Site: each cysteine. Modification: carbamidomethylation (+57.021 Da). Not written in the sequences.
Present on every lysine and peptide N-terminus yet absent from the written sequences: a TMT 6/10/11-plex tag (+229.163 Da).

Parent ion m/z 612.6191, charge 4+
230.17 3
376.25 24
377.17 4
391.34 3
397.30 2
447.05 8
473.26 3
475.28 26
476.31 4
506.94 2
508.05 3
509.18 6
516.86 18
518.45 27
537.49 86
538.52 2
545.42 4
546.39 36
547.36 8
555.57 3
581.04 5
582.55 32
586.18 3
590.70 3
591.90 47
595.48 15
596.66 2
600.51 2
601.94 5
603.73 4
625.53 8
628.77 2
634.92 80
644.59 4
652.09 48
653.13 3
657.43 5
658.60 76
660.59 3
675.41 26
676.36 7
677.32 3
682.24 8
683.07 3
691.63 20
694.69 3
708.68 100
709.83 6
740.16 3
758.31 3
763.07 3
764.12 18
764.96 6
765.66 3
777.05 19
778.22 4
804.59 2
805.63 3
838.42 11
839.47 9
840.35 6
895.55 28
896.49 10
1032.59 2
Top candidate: FGTKPTVILHGYEAVK - 99%
Mods: only the fixed ones; Formula: C107[13C]12H190N23[15N]3O28; Monoisotopic mass: 2446.4557 Da; Precursor error: -3.4 ppm; Intensity explained: 76%; Precursor neutral mass: 2446.447 Da; Cleavage: one end was not made by the enzyme; Residues the ladder does not order: F1-V7
What each peak is: 376.25 (y1 +K); 475.28 (y2 +V); 546.39 (y3 +A); 675.41 (y4 +E); 838.42 (y5 +Y); 895.55 (y6 +G); 1032.59 (y7 +H); 516.86 (y7++); 595.48 (b7++); 652.09 (b8++ +I); 708.68 (b9++ +L); 777.05 (b10++ +H); 518.45 (b10+++); 805.63 (b11++ +G); 537.49 (b11+++); 591.90 (b12+++ +Y); 634.92 (b13+++ +E); 658.60 (b14+++ +A); 657.43 (y4-H2O); 476.31 (y2 M+1); 547.36 (y3 M+1); 676.36 (y4 M+1); 896.49 (y6 M+1)

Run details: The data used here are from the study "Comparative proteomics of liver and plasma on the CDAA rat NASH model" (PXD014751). Organism: Rattus norvegicus. Sample conditions: strain: Han Wistar (RjHan:WI); time: 12 weeks on diet; diet: CDAA and CSAA animals mixed in one TMT plex. Proteolysis was carried out with trypsin. Precursors were fragmented using CID; instrument: Orbitrap Fusion Lumos. Fragment m/z values are accurate only to about 0.5.